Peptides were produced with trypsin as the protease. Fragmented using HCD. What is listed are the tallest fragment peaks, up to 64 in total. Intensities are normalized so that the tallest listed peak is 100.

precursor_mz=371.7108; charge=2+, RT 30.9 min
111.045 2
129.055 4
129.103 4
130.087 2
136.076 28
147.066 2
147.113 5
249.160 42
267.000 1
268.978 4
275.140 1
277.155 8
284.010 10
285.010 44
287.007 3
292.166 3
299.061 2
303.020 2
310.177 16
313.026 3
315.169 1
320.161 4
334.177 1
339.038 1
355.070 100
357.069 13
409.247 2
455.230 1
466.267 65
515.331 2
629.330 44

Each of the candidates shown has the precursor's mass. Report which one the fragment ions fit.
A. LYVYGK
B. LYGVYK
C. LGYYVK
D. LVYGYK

Result: B, LYGVYK.

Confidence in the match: 99%
Peak identities: 147.113 [y(1)]; 310.177 [y(2)]; 409.247 [y(3)]; 466.267 [y(4)]; 629.330 [y(5)]; 315.169 [y(5)++]; 277.155 [b(2)]; 334.177 [b(3)]; 129.103 [y(1)-H2O]; 130.087 [y(1)-NH3]; 292.166 [y(2)-H2O]; 249.160 [a(2)]; 320.161 [internal-YGV]; 136.076 [imm(Y)]